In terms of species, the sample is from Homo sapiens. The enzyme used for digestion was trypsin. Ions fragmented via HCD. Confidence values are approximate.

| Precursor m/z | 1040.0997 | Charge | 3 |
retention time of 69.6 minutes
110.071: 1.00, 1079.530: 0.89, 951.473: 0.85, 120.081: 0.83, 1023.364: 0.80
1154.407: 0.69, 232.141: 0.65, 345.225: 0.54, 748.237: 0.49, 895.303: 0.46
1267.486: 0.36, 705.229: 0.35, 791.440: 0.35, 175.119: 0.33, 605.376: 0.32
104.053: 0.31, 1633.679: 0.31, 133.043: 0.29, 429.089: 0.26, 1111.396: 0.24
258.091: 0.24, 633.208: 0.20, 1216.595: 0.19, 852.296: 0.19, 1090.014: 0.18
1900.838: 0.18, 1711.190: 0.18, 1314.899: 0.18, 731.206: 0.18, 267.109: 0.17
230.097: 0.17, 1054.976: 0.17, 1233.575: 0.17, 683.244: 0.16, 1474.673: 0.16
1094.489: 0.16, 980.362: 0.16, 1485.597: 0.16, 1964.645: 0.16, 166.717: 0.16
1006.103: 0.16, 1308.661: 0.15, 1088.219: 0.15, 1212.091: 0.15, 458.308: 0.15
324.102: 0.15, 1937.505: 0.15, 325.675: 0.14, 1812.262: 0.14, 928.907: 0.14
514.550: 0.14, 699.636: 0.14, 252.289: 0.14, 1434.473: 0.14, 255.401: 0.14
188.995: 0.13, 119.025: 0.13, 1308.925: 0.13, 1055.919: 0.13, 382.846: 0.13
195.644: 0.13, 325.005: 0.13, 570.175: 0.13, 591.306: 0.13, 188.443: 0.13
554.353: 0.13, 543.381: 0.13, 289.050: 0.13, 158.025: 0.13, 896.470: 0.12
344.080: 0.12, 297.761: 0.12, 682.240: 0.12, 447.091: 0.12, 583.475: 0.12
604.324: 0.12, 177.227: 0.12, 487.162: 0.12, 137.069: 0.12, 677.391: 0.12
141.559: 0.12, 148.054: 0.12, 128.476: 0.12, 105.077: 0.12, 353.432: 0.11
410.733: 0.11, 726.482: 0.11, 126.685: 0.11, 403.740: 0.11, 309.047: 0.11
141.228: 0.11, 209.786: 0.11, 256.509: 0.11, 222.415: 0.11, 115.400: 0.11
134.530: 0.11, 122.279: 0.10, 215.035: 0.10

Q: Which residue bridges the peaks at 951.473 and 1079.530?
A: For a gap of 128.057, the match is glutamine (Q), with residue mass 128.059.

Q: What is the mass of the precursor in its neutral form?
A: With 1.00728 as the proton mass, (m/z − 1.00728) × 3 = 3117.277 Da.

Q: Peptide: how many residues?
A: 24 residues in total.

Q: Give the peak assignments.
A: {"175.119": "y1 +R", "232.141": "y2 +G", "345.225": "y3 +I", "458.308": "y4 +I", "605.376": "y5 +F", "791.440": "y7 +GE", "951.473": "y8 +C[Carbamidomethyl]", "1079.530": "y9 +Q", "1216.595": "y10 +H", "633.208": "b4", "748.237": "b5 +D", "895.303": "b6 +F", "1023.364": "b7 +Q", "1154.407": "b8 +M", "1267.486": "b9 +L", "1485.597": "b11 +FA", "230.097": "internal PC[Carbamidomethyl]-28", "258.091": "internal PC[Carbamidomethyl]", "267.109": "internal EH", "104.053": "imm. M", "110.071": "imm. H", "120.081": "imm. F", "133.043": "imm. C(cam)"}

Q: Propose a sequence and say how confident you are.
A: [Carbamyl]-YC[Carbamidomethyl]EHDFQMLFAPC[Carbamidomethyl]C[Carbamidomethyl]HQC[Carbamidomethyl]GEFIIGR
Conf.: 99%

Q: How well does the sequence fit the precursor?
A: Calculated m/z 1040.1010 implies an error of -1.3 ppm.

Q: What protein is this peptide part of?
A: LIM and senescent cell antigen-like-containing domain protein 1 (LIMS1, P48059), residues 58 to 81.